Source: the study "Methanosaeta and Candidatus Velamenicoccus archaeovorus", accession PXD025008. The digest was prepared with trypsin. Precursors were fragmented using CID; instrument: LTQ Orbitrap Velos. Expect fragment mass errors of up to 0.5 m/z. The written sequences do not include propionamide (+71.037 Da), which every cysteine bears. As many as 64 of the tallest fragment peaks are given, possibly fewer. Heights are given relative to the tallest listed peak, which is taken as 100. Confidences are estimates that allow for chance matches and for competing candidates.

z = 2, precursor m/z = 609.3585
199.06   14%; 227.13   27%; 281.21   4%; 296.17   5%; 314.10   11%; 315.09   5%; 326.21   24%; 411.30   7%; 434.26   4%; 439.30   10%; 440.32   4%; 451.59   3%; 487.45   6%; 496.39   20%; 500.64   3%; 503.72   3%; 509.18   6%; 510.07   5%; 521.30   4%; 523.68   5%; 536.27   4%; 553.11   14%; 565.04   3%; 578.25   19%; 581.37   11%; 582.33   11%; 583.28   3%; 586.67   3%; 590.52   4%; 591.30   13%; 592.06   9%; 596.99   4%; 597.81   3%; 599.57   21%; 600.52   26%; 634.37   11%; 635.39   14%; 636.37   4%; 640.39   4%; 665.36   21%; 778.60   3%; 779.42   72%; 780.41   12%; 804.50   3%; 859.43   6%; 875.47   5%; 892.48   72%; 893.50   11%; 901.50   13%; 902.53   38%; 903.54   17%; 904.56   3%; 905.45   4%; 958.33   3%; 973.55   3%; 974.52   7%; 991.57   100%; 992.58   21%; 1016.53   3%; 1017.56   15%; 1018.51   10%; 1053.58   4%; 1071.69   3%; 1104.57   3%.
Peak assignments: 434.26 -> y4 | 521.30 -> y5 | 578.25 -> y6 | 665.36 -> y7 | 779.42 -> y8 | 892.48 -> y9 | 991.57 -> y10 | 496.39 -> y10++ | 1104.57 -> y11 | 227.13 -> b2 | 326.21 -> b3 | 439.30 -> b4 | 640.39 -> b6 | 1071.69 -> b11 | 875.47 -> y9-NH3 | 973.55 -> y10-H2O | 974.52 -> y10-NH3 | 536.27 -> b5-NH3 | 1053.58 -> b11-H2O | 199.06 -> a2 | 411.30 -> a4 | 600.52 -> prec-H2O++ | 780.41 -> y8 M+1 | 893.50 -> y9 M+1 | 992.58 -> y10 M+1
Ranked matches:
- ILVINSGSSSIK (prob. 99%)
Molecular formula: C53H96N14O18; Explained intensity: 62%; Backbone bonds with an ion: 9 of 11; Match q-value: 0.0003; Order not fixed by the main ion series: S9-I11